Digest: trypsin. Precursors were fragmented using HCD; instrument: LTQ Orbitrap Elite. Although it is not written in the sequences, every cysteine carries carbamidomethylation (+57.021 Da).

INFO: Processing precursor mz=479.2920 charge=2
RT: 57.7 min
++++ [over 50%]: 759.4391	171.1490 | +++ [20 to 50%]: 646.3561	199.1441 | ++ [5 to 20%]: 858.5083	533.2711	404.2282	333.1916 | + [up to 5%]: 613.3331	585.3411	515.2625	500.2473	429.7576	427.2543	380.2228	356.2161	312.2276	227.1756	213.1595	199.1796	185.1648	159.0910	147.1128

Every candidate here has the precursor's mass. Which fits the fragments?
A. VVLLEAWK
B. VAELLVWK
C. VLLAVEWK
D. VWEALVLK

Best fit: A

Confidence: very high, 99%
Marked peaks:
* 147.1128 = y1
* 159.0910 = imm(W)
* 171.1490 = a2
* 185.1648 = int VL-CO
* 199.1441 = b2
* 199.1796 = int LL-CO
* 213.1595 = int VL
* 227.1756 = int LL
* 312.2276 = b3
* 333.1916 = y2
* 356.2161 = int LLE
* 380.2228 = y6++
* 404.2282 = y3
* 427.2543 = int LLEA
* 429.7576 = y7++
* 500.2473 = int LEAW
* 515.2625 = y4-H2O
* 533.2711 = y4
* 646.3561 = y5
* 759.4391 = y6
* 858.5083 = y7